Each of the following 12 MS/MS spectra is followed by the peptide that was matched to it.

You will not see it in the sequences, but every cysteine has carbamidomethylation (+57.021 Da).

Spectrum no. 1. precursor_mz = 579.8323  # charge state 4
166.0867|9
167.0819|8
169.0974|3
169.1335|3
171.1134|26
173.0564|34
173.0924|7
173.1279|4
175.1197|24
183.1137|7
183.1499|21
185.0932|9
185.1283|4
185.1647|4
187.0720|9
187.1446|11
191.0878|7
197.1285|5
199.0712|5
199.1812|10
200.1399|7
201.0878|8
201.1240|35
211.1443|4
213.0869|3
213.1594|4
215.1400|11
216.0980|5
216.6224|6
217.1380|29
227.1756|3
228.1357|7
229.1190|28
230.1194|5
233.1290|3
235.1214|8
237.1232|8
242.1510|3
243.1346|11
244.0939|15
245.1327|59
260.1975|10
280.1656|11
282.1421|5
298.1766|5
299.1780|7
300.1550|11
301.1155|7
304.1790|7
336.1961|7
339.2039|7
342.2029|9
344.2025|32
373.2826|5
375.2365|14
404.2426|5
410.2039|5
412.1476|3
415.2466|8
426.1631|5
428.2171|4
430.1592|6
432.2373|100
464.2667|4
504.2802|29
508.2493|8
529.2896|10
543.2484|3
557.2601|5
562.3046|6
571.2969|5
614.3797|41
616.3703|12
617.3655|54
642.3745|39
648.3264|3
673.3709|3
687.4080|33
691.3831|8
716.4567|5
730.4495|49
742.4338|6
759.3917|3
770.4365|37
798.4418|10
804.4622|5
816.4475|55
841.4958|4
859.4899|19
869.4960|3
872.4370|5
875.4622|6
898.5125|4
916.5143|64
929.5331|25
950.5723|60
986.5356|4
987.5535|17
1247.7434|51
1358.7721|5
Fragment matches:
187.1446 → y(3)^2
216.6224 → b(3)^2
260.1975 → y(2)
280.1656 → PSL-H2O internal
298.1766 → PSL internal
300.1550 → VAE internal
304.1790 → b(2)
339.2039 → QPI internal
373.2826 → y(3)
404.2426 → a(3)
428.2171 → QVAE internal
432.2373 → b(3)
529.2896 → b(4)
614.3797 → a(5)
642.3745 → b(5)
691.3831 → PHTIEI internal
716.4567 → y(6)
742.4338 → a(6)
770.4365 → b(6)
869.4960 → b(7)
950.5723 → y(8)
1247.7434 → y(11)
1358.7721 → y(12)-H2O
Top candidate: RFQPIQVAEPSLPHTIEILK [0.99]
Monoisotopic mass: 2315.3002 Da
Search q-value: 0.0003
Order not shown by the fragments: R1-F2, A8-E9, P10-L12, P13-H14, T15-E17, L19-K20

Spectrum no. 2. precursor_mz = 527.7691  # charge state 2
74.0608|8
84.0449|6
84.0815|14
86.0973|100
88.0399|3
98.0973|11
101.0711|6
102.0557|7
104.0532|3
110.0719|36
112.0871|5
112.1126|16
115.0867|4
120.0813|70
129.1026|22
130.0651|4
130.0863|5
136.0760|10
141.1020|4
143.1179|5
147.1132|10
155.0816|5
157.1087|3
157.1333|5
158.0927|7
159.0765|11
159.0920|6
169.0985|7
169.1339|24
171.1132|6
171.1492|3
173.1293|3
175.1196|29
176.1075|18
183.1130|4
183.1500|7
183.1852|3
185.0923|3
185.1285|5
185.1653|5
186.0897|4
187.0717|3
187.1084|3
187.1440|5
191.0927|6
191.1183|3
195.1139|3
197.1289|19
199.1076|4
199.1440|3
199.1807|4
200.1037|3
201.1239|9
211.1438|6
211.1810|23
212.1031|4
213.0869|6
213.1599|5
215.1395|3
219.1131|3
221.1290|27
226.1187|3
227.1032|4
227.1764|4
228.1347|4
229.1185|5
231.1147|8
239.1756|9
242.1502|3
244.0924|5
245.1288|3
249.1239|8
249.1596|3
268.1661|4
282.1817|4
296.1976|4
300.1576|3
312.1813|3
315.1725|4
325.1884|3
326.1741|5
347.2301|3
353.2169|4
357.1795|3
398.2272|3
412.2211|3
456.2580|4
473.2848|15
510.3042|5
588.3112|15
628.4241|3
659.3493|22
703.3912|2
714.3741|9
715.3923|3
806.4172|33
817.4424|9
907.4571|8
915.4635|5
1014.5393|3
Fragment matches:
74.0608 → immonium T
86.0973 → immonium L/I
88.0399 → immonium D
112.0871 → immonium R-NH3
120.0813 → immonium F
157.1087 → y(1)-H2O
158.0927 → y(1)-NH3
175.1196 → y(1)
221.1290 → a(2)
231.1147 → b(2)-H2O
249.1239 → b(2)
300.1576 → ADL internal
456.2580 → y(4)-NH3
473.2848 → y(4)
588.3112 → y(5)
659.3493 → y(6)
806.4172 → y(7)
907.4571 → y(8)
Top candidate: FTFADLNAR [0.99]
Monoisotopic mass: 1053.5243 Da
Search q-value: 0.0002
Order not shown by the fragments: L6-A8

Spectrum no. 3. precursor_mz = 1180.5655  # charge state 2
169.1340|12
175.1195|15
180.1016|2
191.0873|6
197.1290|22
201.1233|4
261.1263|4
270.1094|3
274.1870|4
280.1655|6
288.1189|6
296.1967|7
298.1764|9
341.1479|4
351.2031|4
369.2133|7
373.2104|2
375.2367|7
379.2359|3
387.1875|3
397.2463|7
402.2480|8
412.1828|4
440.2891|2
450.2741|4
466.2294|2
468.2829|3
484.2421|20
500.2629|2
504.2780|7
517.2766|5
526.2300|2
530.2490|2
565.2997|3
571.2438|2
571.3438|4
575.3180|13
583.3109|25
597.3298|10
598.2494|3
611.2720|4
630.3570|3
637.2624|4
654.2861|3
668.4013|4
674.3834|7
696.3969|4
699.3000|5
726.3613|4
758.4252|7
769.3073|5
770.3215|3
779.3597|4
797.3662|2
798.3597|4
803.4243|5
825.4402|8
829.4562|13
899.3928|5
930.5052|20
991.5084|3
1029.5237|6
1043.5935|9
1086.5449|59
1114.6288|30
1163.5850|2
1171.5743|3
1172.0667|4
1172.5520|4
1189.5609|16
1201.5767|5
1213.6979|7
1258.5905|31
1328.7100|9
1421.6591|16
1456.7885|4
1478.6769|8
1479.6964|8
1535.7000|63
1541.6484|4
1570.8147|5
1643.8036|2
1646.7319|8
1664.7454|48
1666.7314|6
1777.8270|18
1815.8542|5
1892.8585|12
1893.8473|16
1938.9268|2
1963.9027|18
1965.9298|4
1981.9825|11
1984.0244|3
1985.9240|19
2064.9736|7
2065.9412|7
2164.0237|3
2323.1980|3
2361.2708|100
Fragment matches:
169.1340 → a(2)
175.1195 → y(1)
197.1290 → b(2)
201.1233 → VT internal
270.1094 → DGP internal
274.1870 → y(2)
280.1655 → PVT-H2O internal
288.1189 → TAD internal
296.1967 → b(3)
298.1764 → PVT internal
369.2133 → PVTA internal
375.2367 → y(3)
379.2359 → b(4)-H2O
387.1875 → VTAD internal
397.2463 → b(4)
440.2891 → a(5)
450.2741 → b(5)-H2O
468.2829 → b(5)
484.2421 → PVTAD internal
504.2780 → y(4)
565.2997 → b(6)-H2O
575.3180 → y(5)
583.3109 → b(6)
597.3298 → PVTADI internal
668.4013 → a(7)
674.3834 → y(6)
696.3969 → b(7)
803.4243 → y(7)
825.4402 → b(8)
1029.5237 → y(9)
1086.5449 → y(10)
1171.5743 → precursor-H2O^2
1172.0667 → precursor-NH3^2
1201.5767 → y(11)
1258.5905 → y(12)
1421.6591 → y(13)
1478.6769 → y(14)
1535.7000 → y(15)
1646.7319 → y(16)-H2O
1664.7454 → y(16)
1777.8270 → y(17)
1892.8585 → y(18)
1893.8473 → y(18) isotope
1963.9027 → y(19)
1985.9240 → b(20)
2064.9736 → y(20)
2164.0237 → y(21)
Top candidate: VPVTADIEGGYGDGPEEVAETVR [0.99]
Monoisotopic mass: 2359.1179 Da
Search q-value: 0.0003
Order not shown by the fragments: V1-P2, P15-E16

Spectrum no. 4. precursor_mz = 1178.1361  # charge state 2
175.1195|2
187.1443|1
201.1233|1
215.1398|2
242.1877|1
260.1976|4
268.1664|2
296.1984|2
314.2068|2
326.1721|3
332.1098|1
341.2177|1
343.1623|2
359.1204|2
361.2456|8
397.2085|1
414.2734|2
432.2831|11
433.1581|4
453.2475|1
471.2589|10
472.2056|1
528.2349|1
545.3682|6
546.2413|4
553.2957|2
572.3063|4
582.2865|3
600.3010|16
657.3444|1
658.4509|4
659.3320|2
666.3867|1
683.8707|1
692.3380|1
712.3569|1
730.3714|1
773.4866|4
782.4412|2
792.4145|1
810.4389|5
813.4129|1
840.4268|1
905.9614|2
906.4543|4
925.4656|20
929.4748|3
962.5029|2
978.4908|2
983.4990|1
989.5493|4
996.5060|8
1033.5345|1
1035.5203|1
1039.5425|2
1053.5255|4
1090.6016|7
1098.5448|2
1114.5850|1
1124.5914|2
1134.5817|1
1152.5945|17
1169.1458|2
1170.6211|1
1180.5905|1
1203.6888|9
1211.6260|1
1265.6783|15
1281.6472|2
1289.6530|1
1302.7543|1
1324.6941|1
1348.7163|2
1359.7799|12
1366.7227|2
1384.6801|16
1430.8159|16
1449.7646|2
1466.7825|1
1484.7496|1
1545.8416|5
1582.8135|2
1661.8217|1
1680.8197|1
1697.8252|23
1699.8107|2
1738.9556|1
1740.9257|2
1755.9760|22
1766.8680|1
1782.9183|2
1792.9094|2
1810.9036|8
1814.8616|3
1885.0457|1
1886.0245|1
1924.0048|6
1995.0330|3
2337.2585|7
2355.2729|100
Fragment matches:
187.1443 → LT-CO internal
215.1398 → LT internal
242.1877 → b(2)
260.1976 → y(2)
296.1984 → VLT-H2O internal
314.2068 → VLT internal
326.1721 → PLD internal
332.1098 → TDD internal
341.2177 → AGVL internal
343.1623 → LGGD internal
359.1204 → GGDE internal
361.2456 → y(3)
397.2085 → PLDA internal
414.2734 → y(4)-H2O
432.2831 → y(4)
433.1581 → TTDD internal
453.2475 → b(5)-H2O
471.2589 → b(5)
545.3682 → y(5)
572.3063 → a(6)
582.2865 → b(6)-H2O
600.3010 → b(6)
658.4509 → y(6)
683.8707 → b(14)^2
773.4866 → y(7)
782.4412 → a(8)
810.4389 → b(8)
905.9614 → b(18)^2
925.4656 → b(9)
962.5029 → b(19)^2
978.4908 → b(10)-H2O
989.5493 → y(9)
996.5060 → b(10)
1035.5203 → b(11)-H2O
1039.5425 → b(21)-H2O^2
1053.5255 → b(11)
1090.6016 → y(10)
1124.5914 → a(12)
1134.5817 → b(12)-H2O
1152.5945 → b(12)
1169.1458 → precursor-H2O^2
1203.6888 → y(11)
1265.6783 → b(13)
1302.7543 → y(12)
1348.7163 → b(14)-H2O
1359.7799 → y(13)
1366.7227 → b(14)
1430.8159 → y(14)
1449.7646 → b(15)-H2O
1545.8416 → y(15)
1582.8135 → b(16)
1697.8252 → b(17)
1738.9556 → y(17)-NH3
1755.9760 → y(17)
1782.9183 → a(18)
1792.9094 → b(18)-H2O
1810.9036 → b(18)
1924.0048 → b(19)
1995.0330 → b(20)
2355.2729 → precursor
Top candidate: KLGGDEPLDAGVLTTDDIIATIK [0.99]
Monoisotopic mass: 2354.2581 Da
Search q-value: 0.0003
Order not shown by the fragments: K1-L2, G3-D5, P7-L8, T15-D16, I22-K23

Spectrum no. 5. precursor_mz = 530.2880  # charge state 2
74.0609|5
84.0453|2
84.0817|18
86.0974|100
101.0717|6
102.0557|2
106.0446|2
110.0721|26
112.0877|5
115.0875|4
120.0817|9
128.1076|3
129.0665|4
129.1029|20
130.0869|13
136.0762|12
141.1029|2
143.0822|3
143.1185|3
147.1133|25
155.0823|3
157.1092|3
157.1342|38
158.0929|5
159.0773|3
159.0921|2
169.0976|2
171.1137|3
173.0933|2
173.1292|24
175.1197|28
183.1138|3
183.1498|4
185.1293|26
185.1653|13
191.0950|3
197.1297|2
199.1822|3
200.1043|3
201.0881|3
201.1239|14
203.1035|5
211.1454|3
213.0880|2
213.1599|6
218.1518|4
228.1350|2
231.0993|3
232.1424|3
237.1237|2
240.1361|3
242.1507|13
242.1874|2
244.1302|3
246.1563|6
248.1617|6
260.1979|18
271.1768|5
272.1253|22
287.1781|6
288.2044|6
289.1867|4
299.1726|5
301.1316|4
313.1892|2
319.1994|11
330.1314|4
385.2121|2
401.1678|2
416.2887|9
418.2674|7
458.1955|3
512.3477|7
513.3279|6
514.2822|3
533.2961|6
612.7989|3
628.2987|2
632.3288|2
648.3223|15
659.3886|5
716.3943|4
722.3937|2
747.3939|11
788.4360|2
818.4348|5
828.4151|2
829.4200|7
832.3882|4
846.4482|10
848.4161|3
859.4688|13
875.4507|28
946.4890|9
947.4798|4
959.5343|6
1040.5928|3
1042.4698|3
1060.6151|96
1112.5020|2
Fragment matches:
74.0609 → immonium T
84.0817 → immonium K-NH3
86.0974 → immonium L/I
129.1029 → y(1)-H2O
130.0869 → y(1)-NH3
147.1133 → y(1)
157.1342 → a(2)
185.1293 → b(2)
200.1043 → AGA internal
228.1350 → GAV internal
242.1507 → b(3)
248.1617 → y(2)
299.1726 → AGAV internal
313.1892 → b(4)
319.1994 → y(3)
330.1314 → VDD internal
401.1678 → AVDD internal
418.2674 → y(4)
533.2961 → y(5)
648.3223 → y(6)
747.3939 → y(7)
818.4348 → y(8)
875.4507 → y(9)
946.4890 → y(10)
Top candidate: LAGAVDDVATK [0.99]
Monoisotopic mass: 1058.5608 Da
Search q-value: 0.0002
Order not shown by the fragments: none

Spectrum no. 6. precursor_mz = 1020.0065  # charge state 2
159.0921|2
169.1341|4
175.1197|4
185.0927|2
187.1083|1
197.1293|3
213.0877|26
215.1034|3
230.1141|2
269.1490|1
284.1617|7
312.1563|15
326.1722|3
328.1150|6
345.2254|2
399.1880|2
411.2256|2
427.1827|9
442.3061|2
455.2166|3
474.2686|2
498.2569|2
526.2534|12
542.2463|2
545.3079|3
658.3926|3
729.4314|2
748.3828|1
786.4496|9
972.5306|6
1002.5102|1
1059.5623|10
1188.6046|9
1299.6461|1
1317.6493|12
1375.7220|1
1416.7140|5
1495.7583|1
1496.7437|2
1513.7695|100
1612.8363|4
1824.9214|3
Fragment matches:
159.0921 → immonium W
169.1341 → VP-CO internal
175.1197 → y(1)
185.0927 → DP-CO internal
187.1083 → a(2)
197.1293 → VP internal
213.0877 → DP internal
215.1034 → b(2)
284.1617 → a(3)
312.1563 → b(3)
326.1722 → PVE internal
328.1150 → DPD internal
345.2254 → y(3)
399.1880 → a(4)
411.2256 → DVPV internal
427.1827 → b(4)
455.2166 → PVEE internal
474.2686 → y(4)
498.2569 → a(5)
526.2534 → b(5)
542.2463 → PVEES internal
545.3079 → y(5)
658.3926 → y(6)
729.4314 → y(7)
748.3828 → y(14)-H2O^2
786.4496 → y(8)
972.5306 → y(9)
1059.5623 → y(10)
1188.6046 → y(11)
1299.6461 → y(12)-H2O
1317.6493 → y(12)
1416.7140 → y(13)
1495.7583 → y(14)-H2O
1496.7437 → y(14)-NH3
1513.7695 → y(14)
1612.8363 → y(15)
1824.9214 → y(17)
Top candidate: VDPDVPVEESWGALAEAVR [0.99]
Monoisotopic mass: 2038.0007 Da
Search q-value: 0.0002
Order not shown by the fragments: V1-D2, A17-V18

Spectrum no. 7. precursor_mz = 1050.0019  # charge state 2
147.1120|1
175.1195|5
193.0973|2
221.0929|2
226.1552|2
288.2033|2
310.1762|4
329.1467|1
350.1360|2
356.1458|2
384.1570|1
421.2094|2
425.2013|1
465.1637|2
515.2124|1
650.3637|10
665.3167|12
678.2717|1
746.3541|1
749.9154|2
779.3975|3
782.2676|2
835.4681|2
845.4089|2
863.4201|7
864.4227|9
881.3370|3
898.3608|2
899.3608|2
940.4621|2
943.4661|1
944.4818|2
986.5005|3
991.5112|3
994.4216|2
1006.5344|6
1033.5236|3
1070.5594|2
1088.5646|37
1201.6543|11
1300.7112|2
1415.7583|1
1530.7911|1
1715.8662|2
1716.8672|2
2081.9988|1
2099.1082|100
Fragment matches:
147.1120 → y(1)
193.0973 → a(2)
221.0929 → b(2)
310.1762 → y(2)
329.1467 → DNV internal
350.1360 → YGE internal
356.1458 → PEE internal
384.1570 → b(3)
421.2094 → y(3)-H2O
425.2013 → PTPE internal
465.1637 → YGED internal
665.3167 → y(5)
782.2676 → b(7)-NH3
845.4089 → y(7)-H2O
863.4201 → y(7)
881.3370 → b(8)-NH3
898.3608 → b(8)
899.3608 → b(8) isotope
991.5112 → y(8)
994.4216 → b(9)-NH3
1070.5594 → y(9)-H2O
1088.5646 → y(9)
1201.6543 → y(10)
1300.7112 → y(11)
1715.8662 → y(15)
1716.8672 → y(15) isotope
Top candidate: GYYGEDNVIPKPTPEEYK [0.99]
Monoisotopic mass: 2097.9895 Da
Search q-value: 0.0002
Order not shown by the fragments: G1-Y2, G4-N7, P12-T13, P14-E16

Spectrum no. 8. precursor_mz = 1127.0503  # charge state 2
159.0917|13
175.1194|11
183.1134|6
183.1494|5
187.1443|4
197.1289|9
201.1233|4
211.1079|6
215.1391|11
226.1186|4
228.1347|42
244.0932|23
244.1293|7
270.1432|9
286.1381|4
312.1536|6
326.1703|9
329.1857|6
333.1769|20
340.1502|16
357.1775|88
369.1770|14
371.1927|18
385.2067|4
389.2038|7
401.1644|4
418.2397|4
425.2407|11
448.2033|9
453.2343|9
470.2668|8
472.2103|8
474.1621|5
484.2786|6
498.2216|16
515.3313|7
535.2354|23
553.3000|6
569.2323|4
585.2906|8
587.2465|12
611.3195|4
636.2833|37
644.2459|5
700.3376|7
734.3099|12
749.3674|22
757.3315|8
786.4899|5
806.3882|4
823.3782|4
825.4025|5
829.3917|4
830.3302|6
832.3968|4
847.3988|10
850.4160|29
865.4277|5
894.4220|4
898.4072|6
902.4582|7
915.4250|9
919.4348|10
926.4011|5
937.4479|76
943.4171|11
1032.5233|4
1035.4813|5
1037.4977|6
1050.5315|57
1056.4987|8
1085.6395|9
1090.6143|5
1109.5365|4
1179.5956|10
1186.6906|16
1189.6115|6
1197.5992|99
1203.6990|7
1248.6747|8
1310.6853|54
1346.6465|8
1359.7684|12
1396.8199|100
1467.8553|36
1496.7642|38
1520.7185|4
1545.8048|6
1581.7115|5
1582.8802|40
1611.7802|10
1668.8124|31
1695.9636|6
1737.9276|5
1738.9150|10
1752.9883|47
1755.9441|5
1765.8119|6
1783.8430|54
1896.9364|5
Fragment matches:
159.0917 → immonium W
183.1134 → LS-H2O internal
187.1443 → TL-CO internal
197.1289 → TL-H2O internal
201.1233 → LS internal
211.1079 → b(2)-NH3
215.1391 → TL internal
228.1347 → b(2)
244.0932 → NE internal
286.1381 → IDG internal
329.1857 → a(3)
333.1769 → y(3)
340.1502 → b(3)-NH3
357.1775 → b(3)
401.1644 → IDGD internal
448.2033 → y(4)
453.2343 → b(4)-NH3
474.1621 → DGDW internal
535.2354 → y(5)
585.2906 → b(5)
636.2833 → y(6)
749.3674 → y(7)
757.3315 → b(7)
850.4160 → y(8)
915.4250 → a(8)
919.4348 → y(9)-H2O
937.4479 → y(9)
943.4171 → b(8)
1032.5233 → y(10)-H2O
1050.5315 → y(10)
1056.4987 → b(9)
1179.5956 → y(11)-H2O
1197.5992 → y(11)
1310.6853 → y(12)
1496.7642 → y(13)
1611.7802 → y(14)
1668.8124 → y(15)
1783.8430 → y(16)
1896.9364 → y(17)
Top candidate: INEIDGDWLFLSTLTSDGEK [0.99]
Monoisotopic mass: 2252.0849 Da
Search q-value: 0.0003
Order not shown by the fragments: I1-N2, G18-K20

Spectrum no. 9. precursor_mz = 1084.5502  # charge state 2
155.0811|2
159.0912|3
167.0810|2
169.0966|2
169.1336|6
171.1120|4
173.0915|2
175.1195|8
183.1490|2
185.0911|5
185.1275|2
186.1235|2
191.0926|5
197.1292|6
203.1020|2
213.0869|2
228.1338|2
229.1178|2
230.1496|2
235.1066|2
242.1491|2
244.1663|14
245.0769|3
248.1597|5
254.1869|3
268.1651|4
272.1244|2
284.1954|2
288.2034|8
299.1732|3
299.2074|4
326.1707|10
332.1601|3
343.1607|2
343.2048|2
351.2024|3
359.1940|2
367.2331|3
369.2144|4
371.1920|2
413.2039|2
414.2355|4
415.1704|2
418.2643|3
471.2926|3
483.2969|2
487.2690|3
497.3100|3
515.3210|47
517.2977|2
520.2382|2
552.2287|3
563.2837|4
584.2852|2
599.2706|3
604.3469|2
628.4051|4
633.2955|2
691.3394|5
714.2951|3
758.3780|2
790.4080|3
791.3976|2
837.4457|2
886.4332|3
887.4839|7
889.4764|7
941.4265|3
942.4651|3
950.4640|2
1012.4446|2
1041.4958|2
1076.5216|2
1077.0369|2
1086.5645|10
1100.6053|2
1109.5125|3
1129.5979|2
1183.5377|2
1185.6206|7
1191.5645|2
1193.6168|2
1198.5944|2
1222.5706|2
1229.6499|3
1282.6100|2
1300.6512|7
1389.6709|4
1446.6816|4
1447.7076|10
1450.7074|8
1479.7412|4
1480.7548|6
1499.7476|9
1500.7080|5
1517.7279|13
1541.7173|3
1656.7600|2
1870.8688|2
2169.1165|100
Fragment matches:
171.1120 → b(2)
244.1663 → y(2)
359.1940 → y(3)
367.2331 → b(4)
563.2837 → y(5)
691.3394 → y(6)
790.4080 → y(7)
889.4764 → y(8)
1185.6206 → y(12)
1300.6512 → y(13)
Top candidate: GLVPVESADDGPAAVVQGFDPK [0.90]
Monoisotopic mass: 2167.0797 Da
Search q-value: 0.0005
Order not shown by the fragments: G1-L2, V3-P4, V5-D9, G11-A14, G18-F19, P21-K22

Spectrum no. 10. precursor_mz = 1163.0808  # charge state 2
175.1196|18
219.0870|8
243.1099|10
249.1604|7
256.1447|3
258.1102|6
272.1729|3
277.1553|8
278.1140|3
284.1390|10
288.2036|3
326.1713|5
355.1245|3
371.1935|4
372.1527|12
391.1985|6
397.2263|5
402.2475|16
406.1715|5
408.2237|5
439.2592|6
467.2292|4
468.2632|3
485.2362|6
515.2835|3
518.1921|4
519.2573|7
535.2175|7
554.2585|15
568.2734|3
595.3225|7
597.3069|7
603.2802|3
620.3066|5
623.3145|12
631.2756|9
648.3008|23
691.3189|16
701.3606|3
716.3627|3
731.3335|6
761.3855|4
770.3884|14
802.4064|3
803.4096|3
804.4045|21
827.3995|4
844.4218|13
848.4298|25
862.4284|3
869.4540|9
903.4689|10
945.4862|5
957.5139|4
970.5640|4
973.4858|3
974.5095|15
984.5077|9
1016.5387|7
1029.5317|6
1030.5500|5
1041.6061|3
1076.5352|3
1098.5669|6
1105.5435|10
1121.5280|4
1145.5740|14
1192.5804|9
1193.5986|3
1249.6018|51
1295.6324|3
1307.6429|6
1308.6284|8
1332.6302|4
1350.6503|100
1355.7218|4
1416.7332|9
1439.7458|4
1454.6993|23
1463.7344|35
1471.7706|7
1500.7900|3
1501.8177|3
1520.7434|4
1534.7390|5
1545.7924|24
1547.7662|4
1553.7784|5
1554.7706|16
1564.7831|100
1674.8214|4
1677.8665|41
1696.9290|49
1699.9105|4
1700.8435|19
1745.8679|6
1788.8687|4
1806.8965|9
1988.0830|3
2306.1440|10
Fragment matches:
175.1196 → y(1)
243.1099 → NQ internal
249.1604 → a(2)
258.1102 → QE internal
277.1553 → b(2)
278.1140 → YN internal
371.1935 → QEI internal
372.1527 → NQE internal
391.1985 → b(3)
406.1715 → YNQ internal
467.2292 → y(3)
485.2362 → NQEI internal
519.2573 → b(4)
535.2175 → YNQE internal
554.2585 → y(4)
620.3066 → a(5)
631.2756 → b(5)-NH3
648.3008 → b(5)
691.3189 → y(5)
761.3855 → b(6)
804.4045 → y(6)
844.4218 → b(7)-H2O
862.4284 → b(7)
903.4689 → y(7)
957.5139 → b(8)-H2O
974.5095 → y(8)
1105.5435 → y(9)
1192.5804 → y(10)
1249.6018 → y(11)
1332.6302 → y(12)-H2O
1350.6503 → y(12)
1463.7344 → y(13)
1547.7662 → y(14)-NH3
1564.7831 → y(14)
1677.8665 → y(15)
1806.8965 → y(16)
Top candidate: IYNQEITITGSMAVLHSYER [0.99]
Monoisotopic mass: 2324.1471 Da
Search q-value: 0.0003
Order not shown by the fragments: I1-Y2, Y18-E19

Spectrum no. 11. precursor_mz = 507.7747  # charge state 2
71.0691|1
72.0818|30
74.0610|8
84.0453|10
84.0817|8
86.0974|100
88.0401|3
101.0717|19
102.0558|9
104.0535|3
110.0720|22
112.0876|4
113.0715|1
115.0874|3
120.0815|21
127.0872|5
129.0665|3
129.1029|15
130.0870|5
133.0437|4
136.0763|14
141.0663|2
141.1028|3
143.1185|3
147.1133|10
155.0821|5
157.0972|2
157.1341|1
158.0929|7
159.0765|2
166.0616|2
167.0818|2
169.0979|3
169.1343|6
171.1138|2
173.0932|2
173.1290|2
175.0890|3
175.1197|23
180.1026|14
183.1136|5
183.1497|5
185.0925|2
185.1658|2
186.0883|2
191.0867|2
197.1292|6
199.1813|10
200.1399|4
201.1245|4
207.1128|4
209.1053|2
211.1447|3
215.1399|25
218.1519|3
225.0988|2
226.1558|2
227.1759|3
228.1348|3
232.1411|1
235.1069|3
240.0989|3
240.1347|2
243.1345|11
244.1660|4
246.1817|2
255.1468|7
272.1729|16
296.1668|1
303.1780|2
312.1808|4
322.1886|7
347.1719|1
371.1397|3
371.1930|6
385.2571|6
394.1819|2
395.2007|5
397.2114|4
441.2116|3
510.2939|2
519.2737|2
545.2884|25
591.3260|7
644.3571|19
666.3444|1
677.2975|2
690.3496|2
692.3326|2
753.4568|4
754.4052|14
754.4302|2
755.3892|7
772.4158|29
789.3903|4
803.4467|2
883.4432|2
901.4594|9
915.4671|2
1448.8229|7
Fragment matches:
72.0818 → immonium V
84.0453 → immonium E-H2O
86.0974 → immonium L/I
101.0717 → immonium Q
102.0558 → immonium E
112.0876 → immonium R-NH3
133.0437 → immonium C(cam)
158.0929 → y(1)-NH3
175.1197 → y(1)
183.1497 → LP-CO internal
200.1399 → QV-CO internal
211.1447 → LP internal
215.1399 → a(2)
228.1348 → QV internal
243.1345 → b(2)
255.1468 → y(2)-NH3
272.1729 → y(2)
371.1930 → b(3)
385.2571 → y(3)
545.2884 → y(4)
644.3571 → y(5)
755.3892 → y(6)-NH3
772.4158 → y(6)
883.4432 → y(7)-H2O
901.4594 → y(7)
Top candidate: LEQVCLPR [0.99]
Monoisotopic mass: 1013.5328 Da
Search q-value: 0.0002
Order not shown by the fragments: none

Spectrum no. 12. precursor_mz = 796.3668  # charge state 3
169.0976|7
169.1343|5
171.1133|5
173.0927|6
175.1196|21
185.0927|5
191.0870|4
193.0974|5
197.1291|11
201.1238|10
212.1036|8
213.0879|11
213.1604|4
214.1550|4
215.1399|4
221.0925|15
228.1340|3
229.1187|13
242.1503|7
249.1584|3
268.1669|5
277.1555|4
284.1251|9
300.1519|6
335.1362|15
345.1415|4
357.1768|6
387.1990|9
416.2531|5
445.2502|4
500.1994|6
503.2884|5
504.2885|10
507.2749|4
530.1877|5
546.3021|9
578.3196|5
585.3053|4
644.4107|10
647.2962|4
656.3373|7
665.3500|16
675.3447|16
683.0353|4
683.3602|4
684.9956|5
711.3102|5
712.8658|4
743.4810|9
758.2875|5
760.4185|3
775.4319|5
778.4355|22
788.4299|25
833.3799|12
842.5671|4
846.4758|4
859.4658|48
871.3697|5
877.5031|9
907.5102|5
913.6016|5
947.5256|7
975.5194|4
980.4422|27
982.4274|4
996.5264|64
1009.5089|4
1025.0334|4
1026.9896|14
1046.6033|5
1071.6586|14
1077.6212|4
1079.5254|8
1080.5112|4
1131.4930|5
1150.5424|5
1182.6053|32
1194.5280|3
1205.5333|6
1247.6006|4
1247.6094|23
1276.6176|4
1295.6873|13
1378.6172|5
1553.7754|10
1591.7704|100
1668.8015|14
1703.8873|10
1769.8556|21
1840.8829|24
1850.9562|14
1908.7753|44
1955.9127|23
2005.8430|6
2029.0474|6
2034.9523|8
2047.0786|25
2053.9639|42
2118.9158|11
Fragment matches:
175.1196 → y(1)
193.0974 → a(2)
221.0925 → b(2)
284.1251 → PDA internal
335.1362 → b(3)
445.2502 → y(4)
500.1994 → PDATD internal
530.1877 → b(5)-NH3
546.3021 → y(5)
675.3447 → y(6)
684.9956 → y(18)^3
712.8658 → y(12)^2
788.4299 → y(7)
859.4658 → y(8)
996.5264 → y(9)
1026.9896 → y(18)^2
1182.6053 → y(10)
1295.6873 → y(11)
1553.7754 → y(13)
1668.8015 → y(14)
1769.8556 → y(15)
1840.8829 → y(16)
1955.9127 → y(17)
2034.9523 → y(18)-H2O
Top candidate: YGNPDATDEELWHALETAQAR [0.99]
Monoisotopic mass: 2386.0826 Da
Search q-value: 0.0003
Order not shown by the fragments: Y1-G2, A18-A20

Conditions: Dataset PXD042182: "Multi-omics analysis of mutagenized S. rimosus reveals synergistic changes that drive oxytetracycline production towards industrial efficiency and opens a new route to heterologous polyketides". This one is from Streptomyces rimosus subsp. rimosus. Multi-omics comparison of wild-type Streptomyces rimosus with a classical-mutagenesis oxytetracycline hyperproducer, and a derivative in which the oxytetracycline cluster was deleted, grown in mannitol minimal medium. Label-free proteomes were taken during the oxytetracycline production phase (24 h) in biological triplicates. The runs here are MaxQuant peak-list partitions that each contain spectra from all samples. The enzyme used for digestion was trypsin. Measured on Q Exactive HF. Fragments with a clear isotope pattern were recalculated as singly charged ions.